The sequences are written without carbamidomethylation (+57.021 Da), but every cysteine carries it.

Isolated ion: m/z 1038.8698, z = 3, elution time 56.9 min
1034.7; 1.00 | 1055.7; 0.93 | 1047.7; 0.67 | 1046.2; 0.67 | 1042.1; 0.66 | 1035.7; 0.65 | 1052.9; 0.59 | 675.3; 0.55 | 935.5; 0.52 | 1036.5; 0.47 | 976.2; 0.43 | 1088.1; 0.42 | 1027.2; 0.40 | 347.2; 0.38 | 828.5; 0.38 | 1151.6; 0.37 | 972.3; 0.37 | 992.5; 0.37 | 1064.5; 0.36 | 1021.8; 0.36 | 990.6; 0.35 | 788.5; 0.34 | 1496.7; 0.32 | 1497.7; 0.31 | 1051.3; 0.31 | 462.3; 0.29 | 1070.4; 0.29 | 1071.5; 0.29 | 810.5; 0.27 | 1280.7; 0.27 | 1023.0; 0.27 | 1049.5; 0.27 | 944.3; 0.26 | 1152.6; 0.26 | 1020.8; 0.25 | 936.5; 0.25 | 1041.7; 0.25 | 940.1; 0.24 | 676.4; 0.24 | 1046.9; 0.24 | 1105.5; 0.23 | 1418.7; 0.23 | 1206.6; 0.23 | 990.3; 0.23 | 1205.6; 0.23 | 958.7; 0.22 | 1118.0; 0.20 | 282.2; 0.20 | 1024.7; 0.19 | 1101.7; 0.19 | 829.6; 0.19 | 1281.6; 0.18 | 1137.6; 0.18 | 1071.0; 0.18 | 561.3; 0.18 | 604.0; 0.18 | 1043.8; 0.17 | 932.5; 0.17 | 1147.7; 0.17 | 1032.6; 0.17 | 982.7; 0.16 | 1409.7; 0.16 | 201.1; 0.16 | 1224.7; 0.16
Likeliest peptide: SLLDQGLTPVISPIAISEESEFLNVDGDR
Reliability: very strong, 99%
Elemental formula: C136H220N34O49; Theoretical neutral mass: 3113.5768 Da; Error: +3.4 ppm; Bond coverage: 16 of 28; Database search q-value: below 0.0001; From protein: Putative [LysW]-aminoadipate/[LysW]-glutamate kinase (lysZ, A9A1K7); Protein positions: 146-174; Taxon: Nitrosopumilus maritimus; Order not shown by the fragments: S1-L2, L3-T8, P9-V10, P13-I16, G27-R29
Fragment ions: 347.2 (y3), 462.3 (y4), 561.3 (y5), 675.3 (y6), 788.5 (y7), 935.5 (y8), 1064.5 (y9), 1151.6 (y10), 1280.7 (y11), 1409.7 (y12), 1496.7 (y13), 1046.2 (y19(2+)), 201.1 (b2), 828.5 (b8), 1024.7 (b10), 1137.6 (b11), 1224.7 (b12), 982.7 (b19(2+)), 1206.6 (b12-18), 676.4 (y6 iso1), 829.6 (b8 iso1), 936.5 (y8 iso1), 1152.6 (y10 iso1), 1281.6 (y11 iso1), 1497.7 (y13 iso1)

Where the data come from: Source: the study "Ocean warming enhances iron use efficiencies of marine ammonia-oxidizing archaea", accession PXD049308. Taxonomy: Nitrosopumilus maritimus SCM1. The sample: strain: SCM1; material: whole cells; medium: trace metal clean medium with 1 mM ammonia. The peptides come from proteins digested with trypsin. For these measurements the instrument was Orbitrap Fusion. MS2 resolution: low (0.5 m/z tolerance).